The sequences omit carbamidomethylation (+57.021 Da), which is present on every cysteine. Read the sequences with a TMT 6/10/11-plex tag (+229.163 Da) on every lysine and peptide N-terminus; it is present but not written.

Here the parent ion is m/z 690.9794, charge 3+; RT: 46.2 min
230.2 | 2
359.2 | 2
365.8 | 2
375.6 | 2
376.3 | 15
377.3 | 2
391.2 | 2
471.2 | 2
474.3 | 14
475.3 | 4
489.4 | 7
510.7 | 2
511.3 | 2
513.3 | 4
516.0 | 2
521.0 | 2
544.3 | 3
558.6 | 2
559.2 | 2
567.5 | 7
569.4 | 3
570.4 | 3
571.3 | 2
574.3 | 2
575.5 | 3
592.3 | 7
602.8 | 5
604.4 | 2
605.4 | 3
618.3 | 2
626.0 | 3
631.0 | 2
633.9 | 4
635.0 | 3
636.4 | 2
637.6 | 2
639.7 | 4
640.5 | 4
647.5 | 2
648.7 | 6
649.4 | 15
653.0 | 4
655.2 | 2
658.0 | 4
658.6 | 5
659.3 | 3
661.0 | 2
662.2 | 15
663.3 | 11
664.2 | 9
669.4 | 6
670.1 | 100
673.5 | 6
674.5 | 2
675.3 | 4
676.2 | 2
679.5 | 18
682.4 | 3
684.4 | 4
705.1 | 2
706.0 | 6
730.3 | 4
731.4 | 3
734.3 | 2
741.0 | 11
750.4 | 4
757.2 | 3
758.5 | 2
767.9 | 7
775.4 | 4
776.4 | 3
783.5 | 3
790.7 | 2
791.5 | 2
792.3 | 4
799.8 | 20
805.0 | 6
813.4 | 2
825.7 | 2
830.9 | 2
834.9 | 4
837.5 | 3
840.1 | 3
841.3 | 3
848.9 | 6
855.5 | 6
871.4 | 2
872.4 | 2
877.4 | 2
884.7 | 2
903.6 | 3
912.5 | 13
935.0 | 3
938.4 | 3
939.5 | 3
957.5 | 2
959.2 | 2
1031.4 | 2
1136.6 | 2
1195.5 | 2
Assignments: 376.3 y1 | 513.3 y2 | 730.3 y4 | 658.0 y8++ | 799.8 y10++ | 474.3 b2 | 757.2 b4 | 871.4 b5 | 1031.4 b6 | 649.4 y8-NH3++ | 662.2 b8-H2O++ | 377.3 y1 M+1 | 475.3 b2 M+1
Top candidate: EDPWNCYM(ox)CGHK
Certainty: high, 99%
PTMs: oxidation on M8
Formula: C83[13C]8H133N21[15N]2O26S3
Calculated monoisotopic mass: 2069.9163 Da
Error: +0.0 ppm
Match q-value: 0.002
Organism: Homo sapiens
Precursor neutral mass: 2069.916 Da

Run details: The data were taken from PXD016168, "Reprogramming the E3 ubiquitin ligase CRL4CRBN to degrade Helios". Organism of origin: Homo sapiens. Sample details: run type: fraction series; strain: Jurkat; material: cells; health: T-cell acute lymphoblastic leukemia cell line; time: 4 hours; tmt channels: vehicle (DMSO) x3, ALV1 1 µM, ALV2 1 µM; fraction: 6. The protease here was trypsin. The mass spectrometer used was Orbitrap Fusion Lumos, with CID as the fragmentation method. Fragment tolerance: 0.5 m/z.